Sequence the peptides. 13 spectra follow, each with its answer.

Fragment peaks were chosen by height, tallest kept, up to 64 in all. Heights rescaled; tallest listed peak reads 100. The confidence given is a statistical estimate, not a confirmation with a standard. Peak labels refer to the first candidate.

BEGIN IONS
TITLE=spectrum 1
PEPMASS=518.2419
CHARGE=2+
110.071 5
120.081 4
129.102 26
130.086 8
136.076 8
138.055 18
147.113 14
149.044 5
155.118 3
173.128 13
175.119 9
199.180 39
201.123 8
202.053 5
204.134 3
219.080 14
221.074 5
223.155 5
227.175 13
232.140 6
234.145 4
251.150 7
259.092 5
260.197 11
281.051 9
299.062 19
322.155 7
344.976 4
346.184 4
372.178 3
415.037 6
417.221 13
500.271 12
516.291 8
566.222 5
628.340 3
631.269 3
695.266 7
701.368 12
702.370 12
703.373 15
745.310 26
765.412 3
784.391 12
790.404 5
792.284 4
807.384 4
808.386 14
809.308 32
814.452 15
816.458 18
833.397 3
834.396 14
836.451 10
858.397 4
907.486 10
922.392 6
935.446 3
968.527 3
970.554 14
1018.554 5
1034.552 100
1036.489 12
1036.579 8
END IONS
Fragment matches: 175.119 y1 +R, 322.155 y2 +M[Oxidation], 566.222 y4 +ED, 695.266 y5 +E, 809.308 y6 +N, 922.392 y7 +L, 227.175 b2 +LL, 631.269 y5-CH4SO, 745.310 y6-CH4SO, 792.284 y6-NH3, 858.397 y7-CH4SO, 199.180 a2
Match: LLNEEDM[Oxidation]R, probability 99%
Mods: oxidation on M7
Formula: C41H70N12O17S
Backbone bonds with an ion: 6 of 7
Observed mass: 1034.469 Da

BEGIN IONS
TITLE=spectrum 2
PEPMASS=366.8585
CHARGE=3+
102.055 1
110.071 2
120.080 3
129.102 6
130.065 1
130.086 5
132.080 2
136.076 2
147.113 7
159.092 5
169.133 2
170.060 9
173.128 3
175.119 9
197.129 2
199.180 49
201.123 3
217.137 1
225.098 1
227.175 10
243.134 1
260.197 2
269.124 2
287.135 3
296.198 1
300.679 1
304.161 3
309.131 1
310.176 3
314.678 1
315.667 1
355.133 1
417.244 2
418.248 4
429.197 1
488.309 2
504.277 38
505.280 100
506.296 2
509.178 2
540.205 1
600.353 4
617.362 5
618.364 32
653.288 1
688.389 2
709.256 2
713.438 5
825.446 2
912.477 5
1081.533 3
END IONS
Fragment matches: 147.113 y1 +K, 260.197 y2 +I, 688.389 y6, 825.446 y7 +H, 912.477 y8 +S, 129.102 y1-H2O, 130.086 y1-NH3, 102.055 Imm-E, 110.071 Imm-H, 159.092 Imm-W
Match: WSHDAELIK, probability 90%
Mods: none
Formula: C50H75N13O15
Backbone bonds with an ion: 5 of 8
Observed mass: 1097.554 Da

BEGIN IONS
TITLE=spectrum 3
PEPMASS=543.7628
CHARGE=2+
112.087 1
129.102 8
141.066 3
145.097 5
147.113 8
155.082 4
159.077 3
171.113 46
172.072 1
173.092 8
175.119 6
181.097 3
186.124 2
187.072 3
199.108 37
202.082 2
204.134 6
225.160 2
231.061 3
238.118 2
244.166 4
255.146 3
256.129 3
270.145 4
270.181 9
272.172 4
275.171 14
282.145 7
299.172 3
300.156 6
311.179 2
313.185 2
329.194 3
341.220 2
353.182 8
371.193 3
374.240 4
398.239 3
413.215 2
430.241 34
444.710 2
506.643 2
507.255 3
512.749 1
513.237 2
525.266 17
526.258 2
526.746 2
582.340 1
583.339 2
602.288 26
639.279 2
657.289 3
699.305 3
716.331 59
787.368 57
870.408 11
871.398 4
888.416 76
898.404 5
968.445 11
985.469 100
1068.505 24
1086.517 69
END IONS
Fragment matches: 175.119 y1 +R, 272.172 y2 +P, 329.194 y3 +G, 430.241 y4 +T, 602.288 y6 +GD, 716.331 y7 +N, 787.368 y8 +A, 888.416 y9 +T, 444.710 y9++, 985.469 y10 +P, 199.108 b2 +TP, 300.156 b3 +T, 371.193 b4 +A, 657.289 b7 +NGD, 255.146 y2-NH3, 413.215 y4-NH3, 699.305 y7-NH3, 870.408 y9-H2O, 871.398 y9-NH3, 968.445 y10-NH3, 181.097 b2-H2O, 282.145 b3-H2O, 353.182 b4-H2O, 639.279 b7-H2O, 171.113 a2, 1086.517 parent, 141.066 internal-TG-H2O, 145.097 internal-TA-CO, 155.082 internal-GP, 159.077 internal-TG, 172.072 internal-NG, 173.092 internal-TA, 238.118 internal-TGP-H2O, 256.129 internal-TGP, 270.145 internal-PTA, 112.087 Imm-R-NH3
Match: TPTANGDTGPR, probability 99%
Mods: none
Formula: C43H71N15O18
Backbone bonds with an ion: 9 of 10
Observed mass: 1085.511 Da

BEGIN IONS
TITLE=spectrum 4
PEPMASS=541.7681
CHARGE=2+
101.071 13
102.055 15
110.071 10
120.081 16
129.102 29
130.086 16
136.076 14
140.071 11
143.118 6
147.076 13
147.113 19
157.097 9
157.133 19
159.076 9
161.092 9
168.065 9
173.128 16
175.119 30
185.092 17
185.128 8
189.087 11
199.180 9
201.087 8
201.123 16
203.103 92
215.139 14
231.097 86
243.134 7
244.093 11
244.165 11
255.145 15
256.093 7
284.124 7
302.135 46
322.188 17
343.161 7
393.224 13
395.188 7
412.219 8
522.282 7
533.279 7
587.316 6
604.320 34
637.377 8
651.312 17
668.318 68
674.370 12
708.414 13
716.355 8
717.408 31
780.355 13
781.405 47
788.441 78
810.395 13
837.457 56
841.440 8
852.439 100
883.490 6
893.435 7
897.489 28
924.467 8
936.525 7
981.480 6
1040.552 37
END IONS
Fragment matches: 175.119 y1 +R, 322.188 y2 +F, 393.224 y3 +A, 668.318 y5 +M[Oxidation]Q, 781.405 y6 +L, 852.439 y7 +A, 981.480 y8 +E, 231.097 b2 +TE, 302.135 b3 +A, 604.320 y5-CH4SO, 717.408 y6-CH4SO, 788.441 y7-CH4SO, 284.124 b3-H2O, 203.103 a2, 157.133 internal-AL-CO, 185.128 internal-AL, 201.087 internal-EA, 101.071 Imm-Q, 102.055 Imm-E, 120.081 Imm-F
Match: TEALM[Oxidation]QAFR, probability 99%
Mods: oxidation on M5
Formula: C46H75N13O15S
Backbone bonds with an ion: 7 of 8
Observed mass: 1081.522 Da

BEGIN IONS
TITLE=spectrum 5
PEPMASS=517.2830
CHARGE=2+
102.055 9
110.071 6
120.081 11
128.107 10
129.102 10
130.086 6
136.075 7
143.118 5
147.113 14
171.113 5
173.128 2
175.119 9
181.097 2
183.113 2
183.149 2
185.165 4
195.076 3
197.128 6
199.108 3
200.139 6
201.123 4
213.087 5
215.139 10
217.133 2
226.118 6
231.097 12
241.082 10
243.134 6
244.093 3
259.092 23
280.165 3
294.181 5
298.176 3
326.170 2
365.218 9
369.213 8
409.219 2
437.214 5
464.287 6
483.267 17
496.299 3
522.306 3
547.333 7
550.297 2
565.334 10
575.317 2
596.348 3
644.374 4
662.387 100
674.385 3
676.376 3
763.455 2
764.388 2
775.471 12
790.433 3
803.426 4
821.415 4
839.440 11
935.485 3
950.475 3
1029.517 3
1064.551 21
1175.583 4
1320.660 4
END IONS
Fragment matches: 147.113 y1 +K, 294.181 y2 +F, 365.218 y3 +A, 464.287 y4 +V, 565.334 y5 +T, 662.387 y6 +P, 775.471 y7 +L, 259.092 b2 +EE, 129.102 y1-H2O, 130.086 y1-NH3, 644.374 y6-H2O, 241.082 b2-H2O, 102.055 a1, 231.097 a2, 143.118 internal-VA-CO, 171.113 internal-VA, 173.128 internal-TV-CO, 181.097 internal-PT-H2O, 183.113 internal-TV-H2O, 199.108 internal-PT, 201.123 internal-TV, 215.139 internal-EL-CO, 243.134 internal-EL, 280.165 internal-PTV-H2O, 298.176 internal-PTV, 369.213 internal-PTVA, 120.081 Imm-F
Match: EELPTVAFK, probability 99%
Mods: none
Formula: C48H76N10O15
Backbone bonds with an ion: 7 of 8
Observed mass: 1032.551 Da

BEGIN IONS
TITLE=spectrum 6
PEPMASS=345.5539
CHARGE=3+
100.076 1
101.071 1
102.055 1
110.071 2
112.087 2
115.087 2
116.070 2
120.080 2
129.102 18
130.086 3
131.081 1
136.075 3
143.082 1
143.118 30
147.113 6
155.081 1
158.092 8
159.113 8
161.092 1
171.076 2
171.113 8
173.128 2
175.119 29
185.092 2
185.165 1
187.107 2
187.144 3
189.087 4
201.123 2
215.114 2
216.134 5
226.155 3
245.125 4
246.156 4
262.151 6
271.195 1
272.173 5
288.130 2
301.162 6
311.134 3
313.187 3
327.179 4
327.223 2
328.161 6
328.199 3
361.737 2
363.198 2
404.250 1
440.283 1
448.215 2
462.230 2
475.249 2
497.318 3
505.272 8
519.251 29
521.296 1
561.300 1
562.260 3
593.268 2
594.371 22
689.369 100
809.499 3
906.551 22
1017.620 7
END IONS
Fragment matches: 175.119 y1 +R, 272.173 y2 +P, 497.318 y4 +PK, 594.371 y5 +P, 361.737 y6++ +K, 809.499 y7 +S, 906.551 y8 +P, 226.155 b2 +KP, 313.187 b3 +S, 158.092 y1-NH3, 112.087 Imm-R-NH3
Match: KPSKPPKPR, probability 99%
Mods: none
Formula: C47H83N15O11
Backbone bonds with an ion: 7 of 8
Observed mass: 1033.640 Da

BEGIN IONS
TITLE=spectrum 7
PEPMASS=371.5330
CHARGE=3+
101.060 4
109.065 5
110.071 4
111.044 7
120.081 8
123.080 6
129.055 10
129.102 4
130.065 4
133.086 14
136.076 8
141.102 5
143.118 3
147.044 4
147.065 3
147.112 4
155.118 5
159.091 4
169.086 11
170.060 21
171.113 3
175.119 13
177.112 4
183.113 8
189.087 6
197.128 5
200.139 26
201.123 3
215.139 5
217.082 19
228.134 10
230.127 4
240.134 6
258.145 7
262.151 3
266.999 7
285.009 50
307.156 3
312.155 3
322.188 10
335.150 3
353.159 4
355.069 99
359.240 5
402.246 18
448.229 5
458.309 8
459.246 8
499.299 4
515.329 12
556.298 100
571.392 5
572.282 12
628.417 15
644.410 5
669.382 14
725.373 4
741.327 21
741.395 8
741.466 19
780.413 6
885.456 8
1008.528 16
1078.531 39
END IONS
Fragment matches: 175.119 y1 +R, 322.188 y2 +F, 459.246 y3 +H, 230.127 y3++, 556.298 y4 +P, 669.382 y5 +I, 885.456 y7 +SE, 228.134 b2 +NL, 780.413 y6-H2O, 200.139 a2, 110.071 Imm-H, 120.081 Imm-F
Match: NLSEIPHFR, probability 99%
Mods: none
Formula: C50H77N15O14
Backbone bonds with an ion: 6 of 8
Observed mass: 1111.577 Da

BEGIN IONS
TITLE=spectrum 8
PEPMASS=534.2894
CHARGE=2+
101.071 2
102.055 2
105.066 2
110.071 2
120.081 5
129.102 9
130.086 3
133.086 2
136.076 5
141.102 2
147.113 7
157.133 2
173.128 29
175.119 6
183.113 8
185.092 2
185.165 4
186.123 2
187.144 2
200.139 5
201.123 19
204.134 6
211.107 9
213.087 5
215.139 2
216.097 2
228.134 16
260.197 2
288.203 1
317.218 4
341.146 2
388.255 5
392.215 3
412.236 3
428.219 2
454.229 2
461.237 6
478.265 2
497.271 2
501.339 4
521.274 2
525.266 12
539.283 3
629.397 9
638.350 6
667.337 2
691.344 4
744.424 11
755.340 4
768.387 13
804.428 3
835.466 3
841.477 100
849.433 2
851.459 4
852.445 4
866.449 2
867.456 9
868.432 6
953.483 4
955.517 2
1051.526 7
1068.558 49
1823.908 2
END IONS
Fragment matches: 147.113 y1 +K, 392.215 y4 +SAS, 539.283 y5 +F, 667.337 y6 +Q, 768.387 y7 +T, 867.456 y8 +V, 201.123 b2 +SL, 129.102 y1-H2O, 130.086 y1-NH3, 521.274 y5-H2O, 183.113 b2-H2O, 173.128 a2, 101.071 Imm-Q, 120.081 Imm-F
Match: SLVTQFSASK, probability 99%
Mods: none
Formula: C47H78N12O16
Backbone bonds with an ion: 6 of 9
Observed mass: 1066.564 Da

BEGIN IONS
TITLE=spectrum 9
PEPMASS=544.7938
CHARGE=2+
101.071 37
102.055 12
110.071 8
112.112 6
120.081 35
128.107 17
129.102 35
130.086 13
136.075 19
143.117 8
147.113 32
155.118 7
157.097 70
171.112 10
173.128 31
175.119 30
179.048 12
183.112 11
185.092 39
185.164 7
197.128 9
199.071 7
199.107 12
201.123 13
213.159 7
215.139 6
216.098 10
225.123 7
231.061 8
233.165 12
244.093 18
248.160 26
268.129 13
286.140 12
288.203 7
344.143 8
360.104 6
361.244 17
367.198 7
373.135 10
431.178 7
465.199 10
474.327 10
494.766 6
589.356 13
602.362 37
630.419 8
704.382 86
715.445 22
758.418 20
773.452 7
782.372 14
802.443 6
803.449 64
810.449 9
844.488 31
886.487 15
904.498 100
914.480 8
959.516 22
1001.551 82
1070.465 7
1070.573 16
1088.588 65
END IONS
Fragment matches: 147.113 y1 +K, 248.160 y2 +T, 361.244 y3 +L, 474.327 y4 +I, 589.356 y5 +D, 704.382 y6 +D, 803.449 y7 +V, 904.498 y8 +T, 1001.551 y9 +P, 185.092 b2 +SP, 286.140 b3 +T, 129.102 y1-H2O, 130.086 y1-NH3, 886.487 y8-H2O, 268.129 b3-H2O, 367.198 b4-H2O, 157.097 a2, 1088.588 parent, 171.112 internal-PT-CO, 173.128 internal-TV-CO, 183.112 internal-TV-H2O, 197.128 internal-LT-H2O, 199.107 internal-PT, 201.123 internal-TV, 215.139 internal-LT, 231.061 internal-DD, 344.143 internal-DDI, 431.178 internal-TVDD
Match: SPTVDDILTK, probability 99%
Mods: none
Formula: C47H81N11O18
Backbone bonds with an ion: 9 of 9
Observed mass: 1087.573 Da

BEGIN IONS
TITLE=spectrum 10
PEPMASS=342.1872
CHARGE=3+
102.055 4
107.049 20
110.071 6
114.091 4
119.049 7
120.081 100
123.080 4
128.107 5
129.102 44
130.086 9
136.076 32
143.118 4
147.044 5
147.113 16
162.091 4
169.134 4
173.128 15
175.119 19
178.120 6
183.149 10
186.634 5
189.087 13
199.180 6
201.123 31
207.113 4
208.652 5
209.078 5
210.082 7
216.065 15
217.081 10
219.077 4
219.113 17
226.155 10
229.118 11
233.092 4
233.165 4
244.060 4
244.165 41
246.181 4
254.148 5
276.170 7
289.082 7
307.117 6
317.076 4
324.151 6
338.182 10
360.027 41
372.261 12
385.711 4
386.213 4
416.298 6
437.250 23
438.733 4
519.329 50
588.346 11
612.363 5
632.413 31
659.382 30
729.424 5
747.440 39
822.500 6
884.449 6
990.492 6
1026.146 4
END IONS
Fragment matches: 147.113 y1 +K, 244.165 y2 +P, 372.261 y3 +K, 186.634 y3++, 519.329 y4 +F, 632.413 y5 +L, 747.440 y6 +D, 129.102 y1-H2O, 130.086 y1-NH3, 226.155 y2-H2O, 178.120 y3-NH3++, 729.424 y6-H2O, 201.123 internal-DL-CO, 229.118 internal-DL, 276.170 internal-FK, 120.081 Imm-F, 136.076 Imm-Y
Match: NYDLFKPK, probability 99%
Mods: none
Formula: C49H73N11O13
Backbone bonds with an ion: 6 of 7
Observed mass: 1023.540 Da

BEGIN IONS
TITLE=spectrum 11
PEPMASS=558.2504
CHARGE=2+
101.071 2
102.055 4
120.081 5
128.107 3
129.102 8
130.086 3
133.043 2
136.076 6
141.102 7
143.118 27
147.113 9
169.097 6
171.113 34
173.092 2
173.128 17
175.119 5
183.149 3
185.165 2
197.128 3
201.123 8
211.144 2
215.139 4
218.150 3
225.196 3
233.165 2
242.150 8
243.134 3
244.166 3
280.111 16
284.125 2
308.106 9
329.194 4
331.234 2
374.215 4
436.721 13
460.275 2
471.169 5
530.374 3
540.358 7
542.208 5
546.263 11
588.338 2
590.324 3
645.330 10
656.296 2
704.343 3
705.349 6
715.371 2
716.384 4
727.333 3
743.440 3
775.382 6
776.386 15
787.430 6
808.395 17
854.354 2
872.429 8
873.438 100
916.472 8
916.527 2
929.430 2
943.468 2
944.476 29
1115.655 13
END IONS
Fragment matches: 175.119 y1 +R, 374.215 y4 +AAG, 546.263 y6 +GD, 645.330 y7 +V, 808.395 y8 +Y, 308.106 b2 +C[Carbamidomethyl]F, 471.169 b3 +Y, 133.043 a1, 280.111 a2, 120.081 Imm-F, 136.076 Imm-Y
Match: C[Carbamidomethyl]FYVGDAAGR, probability 99%
Mods: carbamidomethylation on C1
Formula: C48H70N14O15S
Backbone bonds with an ion: 5 of 9
Observed mass: 1114.486 Da

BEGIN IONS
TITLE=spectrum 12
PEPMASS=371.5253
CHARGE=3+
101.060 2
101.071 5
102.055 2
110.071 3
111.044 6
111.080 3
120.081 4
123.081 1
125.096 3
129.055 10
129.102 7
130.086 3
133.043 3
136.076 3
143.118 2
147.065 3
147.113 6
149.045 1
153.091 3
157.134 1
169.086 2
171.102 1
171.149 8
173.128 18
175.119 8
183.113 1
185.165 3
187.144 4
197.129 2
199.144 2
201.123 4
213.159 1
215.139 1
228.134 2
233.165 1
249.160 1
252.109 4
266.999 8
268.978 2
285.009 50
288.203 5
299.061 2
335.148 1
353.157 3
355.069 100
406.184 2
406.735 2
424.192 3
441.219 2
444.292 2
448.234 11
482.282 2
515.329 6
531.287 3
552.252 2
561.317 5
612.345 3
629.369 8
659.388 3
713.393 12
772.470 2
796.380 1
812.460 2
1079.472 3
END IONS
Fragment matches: 175.119 y1 +R, 288.203 y2 +L, 448.234 y3 +C[Carbamidomethyl], 561.317 y4 +L, 252.109 b2 +NH, 353.157 b3 +T, 424.192 b4 +A, 552.252 b5 +Q, 335.148 b3-H2O, 406.184 b4-H2O, 101.071 Imm-Q, 110.071 Imm-H, 133.043 Imm-C(cam)
Match: NHTAQLC[Carbamidomethyl]LR, probability 90%
Mods: carbamidomethylation on C7
Formula: C45H77N17O14S
Backbone bonds with an ion: 7 of 8
Observed mass: 1111.554 Da

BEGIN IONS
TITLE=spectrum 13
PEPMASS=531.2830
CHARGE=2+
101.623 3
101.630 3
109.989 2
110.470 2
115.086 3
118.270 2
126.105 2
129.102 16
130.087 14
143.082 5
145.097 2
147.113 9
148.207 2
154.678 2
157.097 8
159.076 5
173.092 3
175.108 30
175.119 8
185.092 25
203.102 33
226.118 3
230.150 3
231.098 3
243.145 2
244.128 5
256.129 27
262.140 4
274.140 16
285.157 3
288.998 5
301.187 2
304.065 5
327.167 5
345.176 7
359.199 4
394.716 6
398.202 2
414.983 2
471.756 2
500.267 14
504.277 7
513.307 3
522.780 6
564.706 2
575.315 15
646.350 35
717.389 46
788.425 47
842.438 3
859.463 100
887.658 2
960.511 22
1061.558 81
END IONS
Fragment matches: 147.113 y1 +K, 262.140 y2 +D, 504.277 y4 +NK, 575.315 y5 +A, 646.350 y6 +A, 717.389 y7 +A, 359.199 y7++, 788.425 y8 +A, 394.716 y8++, 859.463 y9 +A, 960.511 y10 +T, 203.102 b2 +TT, 274.140 b3 +A, 345.176 b4 +A, 129.102 y1-H2O, 130.087 y1-NH3, 244.128 y2-H2O, 842.438 y9-NH3, 471.756 y10-H2O++, 185.092 b2-H2O, 256.129 b3-H2O, 327.167 b4-H2O, 398.202 b5-H2O, 175.108 a2, 1061.558 parent, 115.086 internal-AA-CO, 143.082 internal-AA, 145.097 internal-TA-CO, 173.092 internal-TA, 243.145 internal-NK, 285.157 internal-AAAA
Match: TTAAAAANKDK, probability 99%
Mods: none
Formula: C43H76N14O17
Backbone bonds with an ion: 9 of 10
Source protein: Histone H2A (LOC104234681, A0A1U7X6V5)
Observed mass: 1060.551 Da

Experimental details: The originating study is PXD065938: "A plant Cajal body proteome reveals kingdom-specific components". Organism of origin: Nicotiana benthamiana. The peptides come from proteins digested with trypsin. Fragment peaks have been charge-reduced to 1+ wherever their charge could be determined.